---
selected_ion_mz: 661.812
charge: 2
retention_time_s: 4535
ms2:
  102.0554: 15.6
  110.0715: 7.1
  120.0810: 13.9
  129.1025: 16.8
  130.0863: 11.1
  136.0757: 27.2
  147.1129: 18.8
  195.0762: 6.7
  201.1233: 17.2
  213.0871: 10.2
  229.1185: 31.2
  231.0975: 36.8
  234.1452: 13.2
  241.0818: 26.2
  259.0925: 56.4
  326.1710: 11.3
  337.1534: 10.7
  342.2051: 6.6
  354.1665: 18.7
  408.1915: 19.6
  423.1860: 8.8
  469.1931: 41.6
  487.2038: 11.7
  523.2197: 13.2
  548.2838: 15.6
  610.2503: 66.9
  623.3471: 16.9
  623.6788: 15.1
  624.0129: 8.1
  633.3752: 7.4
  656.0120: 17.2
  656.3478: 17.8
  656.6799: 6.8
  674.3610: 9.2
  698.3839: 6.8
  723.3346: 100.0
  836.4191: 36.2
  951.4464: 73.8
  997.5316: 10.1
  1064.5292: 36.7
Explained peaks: 147.1129 y1 +K, 234.1452 y2 +S, 337.1534 y3 +C, 408.1915 y4 +A, 523.2197 y5 +D, 610.2503 y6 +S, 723.3346 y7 +L, 836.4191 y8 +I, 951.4464 y9 +D, 1064.5292 y10 +I, 259.0925 b2 +EE, 487.2038 b4 +ID, 129.1025 y1-18, 130.0863 y1-17, 241.0818 b2-18, 354.1665 b3-18, 469.1931 b4-18, 102.0554 a1, 231.0975 a2, 201.1233 int(LS), 229.1185 int(ID), 342.2051 int(IDI)
Possible peptides:
1) EEIDILSDACSK - almost certain, 99%
PTMs: none
Formula: C54H91N13O23S
Theoretical neutral mass: 1321.6071 Da
Share of listed intensity explained: 76%
Bonds covered: 10 of 11
Protein: Mitochondrial proton/calcium exchanger protein (Letm1, Q9Z2I0)
Position in protein: 542-553
Taxon: Mus musculus
Observed mass: 1321.609 Da
Residues whose order the peaks leave open: none

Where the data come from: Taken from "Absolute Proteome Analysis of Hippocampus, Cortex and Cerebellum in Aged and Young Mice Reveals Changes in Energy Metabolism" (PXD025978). Derived from Mus musculus. Experimental condition: strain: C57BL/10J; extract: SDS lysate, MED FASP LysC and trypsin digest. The digestion used trypsin. Measured on Q Exactive HF (HCD).